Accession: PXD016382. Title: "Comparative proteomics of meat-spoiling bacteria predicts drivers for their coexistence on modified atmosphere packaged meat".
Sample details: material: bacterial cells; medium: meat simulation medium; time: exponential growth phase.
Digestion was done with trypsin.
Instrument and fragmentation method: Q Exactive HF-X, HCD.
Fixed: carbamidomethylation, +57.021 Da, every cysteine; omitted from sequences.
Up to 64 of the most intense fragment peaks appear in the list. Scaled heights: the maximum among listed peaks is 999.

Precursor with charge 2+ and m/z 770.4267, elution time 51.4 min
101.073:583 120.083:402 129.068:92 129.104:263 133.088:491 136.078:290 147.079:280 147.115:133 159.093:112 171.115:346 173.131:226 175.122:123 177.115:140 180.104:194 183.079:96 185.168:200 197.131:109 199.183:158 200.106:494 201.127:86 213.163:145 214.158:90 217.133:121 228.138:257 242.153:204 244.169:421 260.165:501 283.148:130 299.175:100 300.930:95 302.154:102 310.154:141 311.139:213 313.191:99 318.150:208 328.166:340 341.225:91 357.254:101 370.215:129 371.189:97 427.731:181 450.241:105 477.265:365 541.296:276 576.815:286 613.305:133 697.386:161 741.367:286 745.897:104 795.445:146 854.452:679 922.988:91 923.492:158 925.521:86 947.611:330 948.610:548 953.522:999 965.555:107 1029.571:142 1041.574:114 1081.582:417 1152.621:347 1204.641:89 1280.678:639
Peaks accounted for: 101.073 -> imm Q, 129.068 -> y2-H2O, 136.078 -> imm Y, 147.079 -> y2, 242.153 -> y3-H2O, 260.165 -> y3, 299.175 -> internal VQA, 313.191 -> internal AQL, 328.166 -> internal QAQ, 341.225 -> internal QLV, 370.215 -> y4-H2O, 427.731 -> b7^2+, 450.241 -> b4, 477.265 -> b8^2+, 541.296 -> b9^2+, 576.815 -> b10^2+, 613.305 -> b5, 697.386 -> b12^2+, 741.367 -> b6, 854.452 -> b7, 925.521 -> a8, 953.522 -> b8, 1081.582 -> b9, 1152.621 -> b10, 1280.678 -> b11
Proposed peptide: KGTYYQLVQAQLGA
Est. probability: 99%
Cleavages seen: 9 of 13; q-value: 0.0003; Measured neutral mass: 1538.839 Da; Residues the ladder does not order: K1-Y4, G13-A14